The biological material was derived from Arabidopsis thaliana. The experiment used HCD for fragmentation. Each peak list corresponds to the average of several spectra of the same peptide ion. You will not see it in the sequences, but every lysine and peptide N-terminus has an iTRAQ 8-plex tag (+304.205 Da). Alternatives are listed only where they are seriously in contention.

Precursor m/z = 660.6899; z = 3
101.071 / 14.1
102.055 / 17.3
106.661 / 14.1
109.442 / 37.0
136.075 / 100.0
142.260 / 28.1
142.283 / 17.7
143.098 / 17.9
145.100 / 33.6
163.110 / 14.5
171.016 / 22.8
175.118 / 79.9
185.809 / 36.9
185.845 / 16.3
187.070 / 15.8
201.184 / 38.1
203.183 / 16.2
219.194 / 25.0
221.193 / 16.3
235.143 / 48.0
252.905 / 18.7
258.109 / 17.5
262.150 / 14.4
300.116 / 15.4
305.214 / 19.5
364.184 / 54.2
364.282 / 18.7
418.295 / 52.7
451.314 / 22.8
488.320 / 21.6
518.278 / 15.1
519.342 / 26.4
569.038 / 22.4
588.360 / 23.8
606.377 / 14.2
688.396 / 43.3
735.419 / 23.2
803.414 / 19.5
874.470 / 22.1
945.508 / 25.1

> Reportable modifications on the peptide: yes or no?
No.

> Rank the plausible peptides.
LTSETQAAADAELISR [0.99]

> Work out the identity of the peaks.
175.118 [y1 +R], 262.150 [y2 +S], 488.320 [y4 +LI], 688.396 [y6 +AE], 803.414 [y7 +D], 874.470 [y8 +A], 945.508 [y9 +A], 418.295 [b1 +L], 519.342 [b2 +T], 606.377 [b3 +S], 735.419 [b4 +E], 588.360 [b3-18], 258.109 [internal AAD], 101.071 [Imm-Q], 102.055 [Imm-E], 305.214 [whole tag]